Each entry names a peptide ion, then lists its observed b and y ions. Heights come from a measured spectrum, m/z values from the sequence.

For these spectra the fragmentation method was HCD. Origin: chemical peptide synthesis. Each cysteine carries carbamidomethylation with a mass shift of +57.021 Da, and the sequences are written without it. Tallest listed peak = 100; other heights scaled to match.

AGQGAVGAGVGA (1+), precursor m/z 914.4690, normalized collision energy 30
843.4319 <5%> y11+
825.4213 <13%> b11+
786.4105 <5%> y10+
768.3999 <58%> b10+
669.3315 <71%> b9+
658.3519 <8%> y9+
612.3100 <54%> b8+
601.3304 <7%> y8+
541.2729 <47%> b7+
530.2933 <61%> y7+
484.2514 <92%> b6+
431.2249 <52%> y6+
385.1830 <100%> b5+
374.2034 <9%> y5+
314.1459 <41%> b4+
303.1663 <14%> y4+
257.1244 <58%> b3+
246.1448 <10%> y3+
147.0764 <5%> y2+
129.0659 <5%> b2+

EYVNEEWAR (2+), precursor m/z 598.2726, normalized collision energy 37
1066.4952 <2%> y8+
903.4319 <56%> y7+
804.3635 <100%> y6+
690.3206 <34%> y5+
561.2780 <42%> y4+
432.2354 <46%> y3+
402.6854 <1%> y6++
392.1816 <1%> b3+
293.1132 <30%> b2+
246.1561 <22%> y2+
175.1190 <38%> y1+

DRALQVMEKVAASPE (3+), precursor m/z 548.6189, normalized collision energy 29
943.4666 <16%> b8+
830.4254 <3%> y8+
814.4240 <12%> b7+
748.8981 <2%> b14++
701.3828 <4%> y7+
700.3718 <16%> b13++
683.3835 <23%> b6+
656.8557 <5%> b12++
651.3421 <3%> y12++
621.3372 <5%> b11++
585.8186 <6%> b10++
584.3151 <19%> b5+
536.2844 <3%> b9++
530.7708 <1%> y10++
472.2369 <1%> b8++
456.2565 <7%> b4+
343.1725 <1%> b3+
342.1954 <1%> b6++
332.1452 <8%> y3+
292.6612 <3%> b5++
272.1353 <2%> b2+
245.1132 <100%> y2+
148.0604 <18%> y1+

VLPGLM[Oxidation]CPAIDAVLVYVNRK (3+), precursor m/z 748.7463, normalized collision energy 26
1457.8475 <5%> y13+
1254.6221 <11%> b12+
1016.5396 <100%> y18++
968.0132 <16%> y17++
939.5024 <6%> y16++
891.5411 <25%> y7+
884.4368 <3%> b8+
882.9604 <14%> y15++
809.4427 <11%> y14++
778.4570 <31%> y6+
729.4274 <13%> y13++
679.3886 <42%> y5+
627.3535 <5%> b6+
531.3269 <4%> y9++
516.3253 <9%> y4+
446.2742 <10%> y7++
417.2568 <6%> y3+
389.7321 <7%> y6++
213.1598 <20%> b2+
147.1128 <9%> y1+

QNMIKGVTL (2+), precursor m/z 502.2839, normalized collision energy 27
872.4658 <15%> b8+
771.4182 <18%> b7+
761.4590 <32%> y7+
630.4185 <30%> y6+
517.3344 <38%> y5+
487.2333 <6%> b4+
436.7366 <44%> b8++
381.2331 <7%> y7++
374.1493 <12%> b3+
243.1088 <17%> b2+
233.1496 <100%> y2+
132.1019 <85%> y1+